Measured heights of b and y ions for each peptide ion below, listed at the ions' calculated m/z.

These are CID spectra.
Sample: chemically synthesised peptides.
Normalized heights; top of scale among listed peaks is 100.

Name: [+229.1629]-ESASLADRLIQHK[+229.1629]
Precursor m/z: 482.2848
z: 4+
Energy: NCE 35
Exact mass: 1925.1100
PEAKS
mz: 257.171 | rel_int: 23 | annotation: y2++
mz: 321.200 | rel_int: 2 | annotation: y3++
mz: 341.892 | rel_int: 21 | annotation: y6+++
mz: 359.213 | rel_int: 4 | annotation: b1
mz: 376.276 | rel_int: 54 | annotation: y1
mz: 377.742 | rel_int: 11 | annotation: y4++
mz: 380.235 | rel_int: 1 | annotation: y7+++
mz: 403.914 | rel_int: 12 | annotation: y8+++
mz: 434.284 | rel_int: 3 | annotation: y5++
mz: 441.608 | rel_int: 12 | annotation: y9+++
mz: 446.245 | rel_int: 7 | annotation: b2
mz: 470.619 | rel_int: 11 | annotation: y10+++
mz: 512.335 | rel_int: 12 | annotation: y6++
mz: 513.335 | rel_int: 45 | annotation: y2
mz: 517.282 | rel_int: 19 | annotation: b3
mz: 517.621 | rel_int: 19 | annotation: b12+++
mz: 523.309 | rel_int: 33 | annotation: y12+++
mz: 530.285 | rel_int: 11 | annotation: b8++
mz: 569.848 | rel_int: 18 | annotation: y7++
mz: 586.827 | rel_int: 38 | annotation: b9++
mz: 604.314 | rel_int: 34 | annotation: b4
mz: 605.367 | rel_int: 87 | annotation: y8++
mz: 641.393 | rel_int: 3 | annotation: y3
mz: 643.369 | rel_int: 76 | annotation: b10++
mz: 661.909 | rel_int: 10 | annotation: y9++
mz: 705.425 | rel_int: 9 | annotation: y10++
mz: 707.399 | rel_int: 100 | annotation: b11++
mz: 717.398 | rel_int: 9 | annotation: b5
mz: 784.460 | rel_int: 2 | annotation: y12++
mz: 903.462 | rel_int: 6 | annotation: b7
END

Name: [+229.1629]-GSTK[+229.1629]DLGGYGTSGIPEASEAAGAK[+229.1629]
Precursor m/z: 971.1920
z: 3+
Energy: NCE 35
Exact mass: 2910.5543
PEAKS
mz: 376.276 | rel_int: 5 | annotation: y1
mz: 447.313 | rel_int: 3 | annotation: y2
mz: 474.282 | rel_int: 21 | annotation: b5++
mz: 475.271 | rel_int: 1 | annotation: b3
mz: 504.334 | rel_int: 14 | annotation: y3
mz: 530.824 | rel_int: 2 | annotation: b6++
mz: 559.335 | rel_int: 1 | annotation: b7++
mz: 575.371 | rel_int: 11 | annotation: y4
mz: 580.311 | rel_int: 12 | annotation: y10++
mz: 587.845 | rel_int: 2 | annotation: b8++
mz: 646.409 | rel_int: 12 | annotation: y5
mz: 669.377 | rel_int: 4 | annotation: b9++
mz: 697.888 | rel_int: 5 | annotation: b10++
mz: 748.411 | rel_int: 8 | annotation: b11++
mz: 775.451 | rel_int: 5 | annotation: y6
mz: 791.927 | rel_int: 6 | annotation: b12++
mz: 820.438 | rel_int: 63 | annotation: b13++
mz: 832.529 | rel_int: 1 | annotation: b4
mz: 862.483 | rel_int: 31 | annotation: y7
mz: 869.446 | rel_int: 2 | annotation: y16++
mz: 876.980 | rel_int: 99 | annotation: b14++
mz: 925.507 | rel_int: 3 | annotation: b15++
mz: 933.520 | rel_int: 11 | annotation: y8
mz: 947.556 | rel_int: 6 | annotation: b5
mz: 990.028 | rel_int: 10 | annotation: b16++
mz: 1025.547 | rel_int: 11 | annotation: b17++
mz: 1060.640 | rel_int: 3 | annotation: b6
mz: 1062.563 | rel_int: 3 | annotation: y9
mz: 1069.062 | rel_int: 5 | annotation: b18++
mz: 1117.662 | rel_int: 2 | annotation: b7
mz: 1133.584 | rel_int: 14 | annotation: b19++
mz: 1159.616 | rel_int: 100 | annotation: y10
mz: 1169.102 | rel_int: 13 | annotation: b20++
mz: 1174.683 | rel_int: 1 | annotation: b8
mz: 1204.621 | rel_int: 16 | annotation: b21++
mz: 1233.132 | rel_int: 5 | annotation: b22++
mz: 1268.650 | rel_int: 8 | annotation: b23++
mz: 1269.676 | rel_int: 3 | annotation: y22++
mz: 1272.700 | rel_int: 2 | annotation: y11
mz: 1329.721 | rel_int: 4 | annotation: y12
mz: 1337.747 | rel_int: 2 | annotation: b9
mz: 1416.753 | rel_int: 3 | annotation: y13
mz: 1574.822 | rel_int: 1 | annotation: y15
mz: 1582.848 | rel_int: 1 | annotation: b12
mz: 1639.869 | rel_int: 1 | annotation: b13
mz: 1752.953 | rel_int: 14 | annotation: b14
mz: 1965.013 | rel_int: 3 | annotation: y19
END

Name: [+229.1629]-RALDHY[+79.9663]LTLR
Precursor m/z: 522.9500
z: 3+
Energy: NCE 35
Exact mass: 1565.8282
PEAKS
mz: 175.119 | rel_int: 3 | annotation: y1
mz: 193.639 | rel_int: 2 | annotation: b1++
mz: 229.158 | rel_int: 2 | annotation: b2++
mz: 285.700 | rel_int: 4 | annotation: b3++
mz: 288.203 | rel_int: 2 | annotation: y2
mz: 343.213 | rel_int: 100 | annotation: b4++
mz: 389.251 | rel_int: 2 | annotation: y3
mz: 411.743 | rel_int: 3 | annotation: b5++
mz: 441.715 | rel_int: 2 | annotation: y6++
mz: 457.308 | rel_int: 1 | annotation: b2
mz: 499.229 | rel_int: 3 | annotation: y7++
mz: 533.258 | rel_int: 2 | annotation: b6++
mz: 570.393 | rel_int: 1 | annotation: b3
mz: 589.800 | rel_int: 2 | annotation: b7++
mz: 591.289 | rel_int: 1 | annotation: y9++
mz: 640.323 | rel_int: 2 | annotation: b8++
mz: 685.419 | rel_int: 3 | annotation: b4
mz: 696.866 | rel_int: 2 | annotation: b9++
mz: 745.364 | rel_int: 6 | annotation: y5
mz: 882.423 | rel_int: 31 | annotation: y6
mz: 997.450 | rel_int: 1 | annotation: y7
END

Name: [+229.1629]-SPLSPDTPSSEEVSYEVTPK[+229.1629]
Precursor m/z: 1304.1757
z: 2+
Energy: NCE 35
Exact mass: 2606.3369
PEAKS
mz: 376.276 | rel_int: 7 | annotation: y1
mz: 473.328 | rel_int: 67 | annotation: y2
mz: 527.339 | rel_int: 15 | annotation: b3
mz: 574.376 | rel_int: 23 | annotation: y3
mz: 614.371 | rel_int: 40 | annotation: b4
mz: 673.445 | rel_int: 13 | annotation: y4
mz: 802.487 | rel_int: 14 | annotation: y5
mz: 826.451 | rel_int: 100 | annotation: b6
mz: 840.930 | rel_int: 1 | annotation: y13++
mz: 927.498 | rel_int: 33 | annotation: b7
mz: 965.551 | rel_int: 10 | annotation: y6
mz: 997.494 | rel_int: 7 | annotation: y16++
mz: 1024.551 | rel_int: 1 | annotation: b8
mz: 1041.010 | rel_int: 4 | annotation: y17++
mz: 1052.583 | rel_int: 31 | annotation: y7
mz: 1111.583 | rel_int: 4 | annotation: b9
mz: 1146.078 | rel_int: 25 | annotation: y19++
mz: 1151.651 | rel_int: 14 | annotation: y8
mz: 1198.615 | rel_int: 3 | annotation: b10
mz: 1280.694 | rel_int: 11 | annotation: y9
mz: 1327.658 | rel_int: 7 | annotation: b11
mz: 1409.736 | rel_int: 5 | annotation: y10
mz: 1456.700 | rel_int: 14 | annotation: b12
mz: 1496.768 | rel_int: 6 | annotation: y11
mz: 1555.769 | rel_int: 18 | annotation: b13
mz: 1583.800 | rel_int: 7 | annotation: y12
mz: 1642.801 | rel_int: 7 | annotation: b14
mz: 1680.853 | rel_int: 38 | annotation: y13
mz: 1781.901 | rel_int: 62 | annotation: y14
mz: 1805.864 | rel_int: 5 | annotation: b15
mz: 1896.928 | rel_int: 2 | annotation: y15
mz: 1934.907 | rel_int: 16 | annotation: b16
mz: 1993.980 | rel_int: 29 | annotation: y16
END

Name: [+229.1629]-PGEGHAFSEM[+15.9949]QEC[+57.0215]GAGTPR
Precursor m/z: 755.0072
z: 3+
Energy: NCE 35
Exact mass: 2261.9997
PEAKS
mz: 272.172 | rel_int: 34 | annotation: y2
mz: 354.187 | rel_int: 76 | annotation: b5++
mz: 359.669 | rel_int: 3 | annotation: y7++
mz: 373.219 | rel_int: 13 | annotation: y3
mz: 384.244 | rel_int: 6 | annotation: b2
mz: 389.706 | rel_int: 91 | annotation: b6++
mz: 430.241 | rel_int: 36 | annotation: y4
mz: 463.240 | rel_int: 54 | annotation: b7++
mz: 488.219 | rel_int: 1 | annotation: y9++
mz: 501.278 | rel_int: 16 | annotation: y5
mz: 506.756 | rel_int: 24 | annotation: b8++
mz: 513.287 | rel_int: 34 | annotation: b3
mz: 558.299 | rel_int: 51 | annotation: y6
mz: 561.737 | rel_int: 47 | annotation: y10++
mz: 570.308 | rel_int: 41 | annotation: b4
mz: 571.277 | rel_int: 63 | annotation: b9++
mz: 626.258 | rel_int: 4 | annotation: y11++
mz: 644.795 | rel_int: 74 | annotation: b10++
mz: 669.774 | rel_int: 4 | annotation: y12++
mz: 707.367 | rel_int: 67 | annotation: b5
mz: 708.824 | rel_int: 66 | annotation: b11++
mz: 718.330 | rel_int: 100 | annotation: y7
mz: 743.308 | rel_int: 33 | annotation: y13++
mz: 773.346 | rel_int: 63 | annotation: b12++
mz: 778.405 | rel_int: 43 | annotation: b6
mz: 847.373 | rel_int: 69 | annotation: y8
mz: 853.361 | rel_int: 37 | annotation: b13++
mz: 875.867 | rel_int: 10 | annotation: y16++
mz: 881.872 | rel_int: 34 | annotation: b14++
mz: 917.390 | rel_int: 77 | annotation: b15++
mz: 925.473 | rel_int: 41 | annotation: b7
mz: 940.389 | rel_int: 3 | annotation: y17++
mz: 945.901 | rel_int: 43 | annotation: b16++
mz: 975.431 | rel_int: 54 | annotation: y9
mz: 996.425 | rel_int: 60 | annotation: b17++
mz: 1012.505 | rel_int: 13 | annotation: b8
mz: 1044.951 | rel_int: 6 | annotation: b18++
mz: 1122.467 | rel_int: 34 | annotation: y10
mz: 1141.548 | rel_int: 20 | annotation: b9
mz: 1251.509 | rel_int: 13 | annotation: y11
mz: 1288.583 | rel_int: 4 | annotation: b10
mz: 1338.541 | rel_int: 23 | annotation: y12
mz: 1416.641 | rel_int: 3 | annotation: b11
mz: 1485.610 | rel_int: 10 | annotation: y13
mz: 1556.647 | rel_int: 3 | annotation: y14
END

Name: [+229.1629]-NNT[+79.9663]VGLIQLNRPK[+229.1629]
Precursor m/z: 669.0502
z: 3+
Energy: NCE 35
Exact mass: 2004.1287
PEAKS
mz: 237.168 | rel_int: 1 | annotation: y2++
mz: 315.218 | rel_int: 3 | annotation: y3++
mz: 344.213 | rel_int: 7 | annotation: b1
mz: 372.240 | rel_int: 2 | annotation: y4++
mz: 376.276 | rel_int: 13 | annotation: y1
mz: 428.782 | rel_int: 5 | annotation: y5++
mz: 458.256 | rel_int: 8 | annotation: b2
mz: 473.328 | rel_int: 33 | annotation: y2
mz: 492.811 | rel_int: 11 | annotation: y6++
mz: 549.353 | rel_int: 13 | annotation: y7++
mz: 605.895 | rel_int: 22 | annotation: y8++
mz: 629.430 | rel_int: 12 | annotation: y3
mz: 634.406 | rel_int: 49 | annotation: y9++
mz: 639.270 | rel_int: 12 | annotation: b3
mz: 683.940 | rel_int: 100 | annotation: y10++
mz: 743.473 | rel_int: 5 | annotation: y4
mz: 766.911 | rel_int: 10 | annotation: b11++
mz: 774.447 | rel_int: 3 | annotation: y11++
mz: 795.360 | rel_int: 7 | annotation: b5
mz: 815.437 | rel_int: 7 | annotation: b12++
mz: 831.469 | rel_int: 10 | annotation: y12++
mz: 856.557 | rel_int: 5 | annotation: y5
mz: 908.444 | rel_int: 9 | annotation: b6
mz: 984.615 | rel_int: 4 | annotation: y6
mz: 1021.528 | rel_int: 5 | annotation: b7
mz: 1097.699 | rel_int: 2 | annotation: y7
mz: 1149.587 | rel_int: 2 | annotation: b8
mz: 1210.783 | rel_int: 2 | annotation: y8
mz: 1267.805 | rel_int: 1 | annotation: y9
END

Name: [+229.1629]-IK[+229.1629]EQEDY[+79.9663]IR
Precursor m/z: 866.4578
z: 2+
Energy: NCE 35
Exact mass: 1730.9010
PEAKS
mz: 343.254 | rel_int: 6 | annotation: b1
mz: 452.184 | rel_int: 2 | annotation: y6++
mz: 479.310 | rel_int: 2 | annotation: b4++
mz: 531.233 | rel_int: 66 | annotation: y3
mz: 543.832 | rel_int: 3 | annotation: b5++
mz: 601.345 | rel_int: 34 | annotation: b6++
mz: 646.260 | rel_int: 27 | annotation: y4
mz: 695.334 | rel_int: 11 | annotation: y8++
mz: 700.512 | rel_int: 24 | annotation: b2
mz: 722.860 | rel_int: 12 | annotation: b7++
mz: 775.302 | rel_int: 2 | annotation: y5
mz: 779.402 | rel_int: 17 | annotation: b8++
mz: 829.555 | rel_int: 43 | annotation: b3
mz: 903.361 | rel_int: 1 | annotation: y6
mz: 957.613 | rel_int: 12 | annotation: b4
mz: 1032.403 | rel_int: 5 | annotation: y7
mz: 1086.656 | rel_int: 31 | annotation: b5
mz: 1201.683 | rel_int: 100 | annotation: b6
mz: 1389.661 | rel_int: 7 | annotation: y8
mz: 1444.713 | rel_int: 4 | annotation: b7
mz: 1557.797 | rel_int: 14 | annotation: b8
END

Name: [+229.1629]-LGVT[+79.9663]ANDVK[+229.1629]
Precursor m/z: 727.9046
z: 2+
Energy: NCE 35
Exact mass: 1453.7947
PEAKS
mz: 343.254 | rel_int: 13 | annotation: b1
mz: 376.276 | rel_int: 28 | annotation: y1
mz: 400.276 | rel_int: 10 | annotation: b2
mz: 475.344 | rel_int: 88 | annotation: y2
mz: 499.344 | rel_int: 19 | annotation: b3
mz: 556.781 | rel_int: 2 | annotation: y8++
mz: 590.371 | rel_int: 7 | annotation: y3
mz: 680.358 | rel_int: 54 | annotation: b4
mz: 704.414 | rel_int: 21 | annotation: y4
mz: 751.395 | rel_int: 3 | annotation: b5
mz: 775.451 | rel_int: 100 | annotation: y5
mz: 865.438 | rel_int: 7 | annotation: b6
mz: 956.465 | rel_int: 6 | annotation: y6
mz: 980.465 | rel_int: 48 | annotation: b7
mz: 1055.534 | rel_int: 3 | annotation: y7
mz: 1079.534 | rel_int: 15 | annotation: b8
mz: 1112.555 | rel_int: 9 | annotation: y8
END

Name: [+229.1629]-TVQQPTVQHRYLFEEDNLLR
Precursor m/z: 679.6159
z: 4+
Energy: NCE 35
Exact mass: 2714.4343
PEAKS
mz: 288.203 | rel_int: 4 | annotation: y2
mz: 331.218 | rel_int: 5 | annotation: b1
mz: 401.287 | rel_int: 2 | annotation: y3
mz: 430.286 | rel_int: 21 | annotation: b2
mz: 468.935 | rel_int: 3 | annotation: b10+++
mz: 489.925 | rel_int: 2 | annotation: y11+++
mz: 515.330 | rel_int: 12 | annotation: y4
mz: 518.259 | rel_int: 3 | annotation: y8++
mz: 523.290 | rel_int: 10 | annotation: b11+++
mz: 535.611 | rel_int: 3 | annotation: y12+++
mz: 558.345 | rel_int: 31 | annotation: b3
mz: 560.984 | rel_int: 9 | annotation: b12+++
mz: 574.801 | rel_int: 1 | annotation: y9++
mz: 578.297 | rel_int: 2 | annotation: y13+++
mz: 610.007 | rel_int: 11 | annotation: b13+++
mz: 611.320 | rel_int: 4 | annotation: y14+++
mz: 624.849 | rel_int: 2 | annotation: b9++
mz: 630.357 | rel_int: 11 | annotation: y5
mz: 645.002 | rel_int: 3 | annotation: y15+++
mz: 653.021 | rel_int: 24 | annotation: b14+++
mz: 656.333 | rel_int: 3 | annotation: y10++
mz: 686.403 | rel_int: 28 | annotation: b4
mz: 696.035 | rel_int: 7 | annotation: b15+++
mz: 702.899 | rel_int: 2 | annotation: b10++
mz: 720.039 | rel_int: 2 | annotation: y17+++
mz: 734.383 | rel_int: 10 | annotation: y11++
mz: 759.400 | rel_int: 13 | annotation: y6
mz: 772.392 | rel_int: 9 | annotation: b17+++
mz: 783.456 | rel_int: 1 | annotation: b5
mz: 784.431 | rel_int: 2 | annotation: b11++
mz: 802.913 | rel_int: 29 | annotation: y12++
mz: 810.087 | rel_int: 6 | annotation: b18+++
mz: 840.973 | rel_int: 7 | annotation: b12++
mz: 847.781 | rel_int: 8 | annotation: b19+++
mz: 866.942 | rel_int: 47 | annotation: y13++
mz: 884.504 | rel_int: 3 | annotation: b6
mz: 888.442 | rel_int: 10 | annotation: y7
mz: 914.507 | rel_int: 2 | annotation: b13++
mz: 916.476 | rel_int: 33 | annotation: y14++
mz: 967.000 | rel_int: 17 | annotation: y15++
mz: 979.028 | rel_int: 1 | annotation: b14++
mz: 983.572 | rel_int: 2 | annotation: b7
mz: 1015.526 | rel_int: 100 | annotation: y16++
mz: 1035.510 | rel_int: 10 | annotation: y8
mz: 1079.556 | rel_int: 3 | annotation: y17++
mz: 1111.631 | rel_int: 1 | annotation: b8
mz: 1148.595 | rel_int: 2 | annotation: y9
END

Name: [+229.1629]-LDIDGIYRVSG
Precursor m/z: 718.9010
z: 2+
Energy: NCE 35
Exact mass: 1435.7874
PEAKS
mz: 343.254 | rel_int: 5 | annotation: b1
mz: 418.241 | rel_int: 1 | annotation: y4
mz: 458.281 | rel_int: 33 | annotation: b2
mz: 490.264 | rel_int: 3 | annotation: y9++
mz: 571.365 | rel_int: 5 | annotation: b3
mz: 581.304 | rel_int: 3 | annotation: y5
mz: 588.335 | rel_int: 19 | annotation: b8++
mz: 637.869 | rel_int: 4 | annotation: b9++
mz: 681.385 | rel_int: 5 | annotation: b10++
mz: 686.392 | rel_int: 83 | annotation: b4
mz: 694.388 | rel_int: 2 | annotation: y6
mz: 743.414 | rel_int: 6 | annotation: b5
mz: 751.410 | rel_int: 100 | annotation: y7
mz: 856.498 | rel_int: 19 | annotation: b6
mz: 866.437 | rel_int: 7 | annotation: y8
mz: 979.521 | rel_int: 32 | annotation: y9
mz: 1019.561 | rel_int: 5 | annotation: b7
mz: 1094.548 | rel_int: 12 | annotation: y10
END